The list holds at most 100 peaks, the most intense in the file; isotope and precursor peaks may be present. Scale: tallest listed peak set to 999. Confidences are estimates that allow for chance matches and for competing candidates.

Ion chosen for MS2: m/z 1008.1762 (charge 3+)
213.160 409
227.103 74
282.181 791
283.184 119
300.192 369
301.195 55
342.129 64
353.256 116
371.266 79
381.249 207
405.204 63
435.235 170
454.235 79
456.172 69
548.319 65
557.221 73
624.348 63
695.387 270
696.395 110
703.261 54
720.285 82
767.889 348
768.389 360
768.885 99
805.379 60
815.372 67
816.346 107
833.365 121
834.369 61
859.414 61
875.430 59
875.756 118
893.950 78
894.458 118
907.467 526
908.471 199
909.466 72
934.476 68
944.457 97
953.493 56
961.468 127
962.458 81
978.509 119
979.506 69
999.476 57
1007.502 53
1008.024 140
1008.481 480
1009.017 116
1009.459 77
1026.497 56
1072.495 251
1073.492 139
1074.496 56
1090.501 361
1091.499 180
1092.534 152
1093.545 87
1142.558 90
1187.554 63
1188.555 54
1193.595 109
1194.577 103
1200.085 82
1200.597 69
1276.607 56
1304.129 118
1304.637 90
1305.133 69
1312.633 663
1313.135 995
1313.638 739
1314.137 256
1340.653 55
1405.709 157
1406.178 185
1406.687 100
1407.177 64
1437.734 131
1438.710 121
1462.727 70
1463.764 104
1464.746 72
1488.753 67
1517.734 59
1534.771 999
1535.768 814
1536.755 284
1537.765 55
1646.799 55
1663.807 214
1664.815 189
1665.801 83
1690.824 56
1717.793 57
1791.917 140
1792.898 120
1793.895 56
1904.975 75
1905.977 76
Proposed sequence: VLSVPENN[+0.9840]TYLKEPPFTNAPDFLPYR (prob. 75%) / VLSVPEN[+0.9840]NTYLKEPPFTNAPDFLPYR (prob. 15%)
Interpreted peaks for the first candidate:
- 213.160: b2
- 227.103: PE internal
- 282.181: b3-H2O
- 283.184: b3-H2O iso1
- 300.192: b3
- 301.195: b3 iso1
- 381.249: b4-H2O
- 435.235: y3
- 454.235: y7++
- 456.172: PENN[+0.9840] internal
- 548.319: y4
- 557.221: PENN[+0.9840]T internal
- 695.387: y5
- 696.395: y5 iso1
- 720.285: PENN[+0.9840]TY internal
- 767.889: y13++
- 768.389: y13++ iso1
- 768.885: y13++ iso2
- 907.467: y7
- 908.471: y7 iso1
- 961.468: y8-NH3
- 978.509: y8
- 979.506: y8 iso1
- 1092.534: y9
- 1093.545: y9 iso1
- 1142.558: y19++
- 1193.595: y10
- 1304.129: y22-NH3++
- 1304.637: y22-NH3++ iso1
- 1305.133: y22-NH3++ iso2
- 1312.633: y22++
- 1313.135: y22++ iso1
- 1313.638: y22++ iso2
- 1314.137: y22++ iso3
- 1340.653: y11
- 1405.709: y24++
- 1437.734: y12
- 1488.753: b13
- 1517.734: y13-NH3
- 1534.771: y13
- 1535.768: y13 iso1
- 1663.807: y14
- 1664.815: y14 iso1
- 1791.917: y15
- 1904.975: y16
- 1905.977: y16 iso1

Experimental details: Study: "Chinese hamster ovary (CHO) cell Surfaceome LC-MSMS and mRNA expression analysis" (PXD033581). The biological material was derived from Cricetulus griseus. Sample details: strain: CHO cells; material: cells; extract: cell surface capture N-glycopeptides (biotin hydrazide, streptavidin, PNGaseF release). The proteins had been digested by trypsin. MS/MS acquired on Q Exactive HF-X.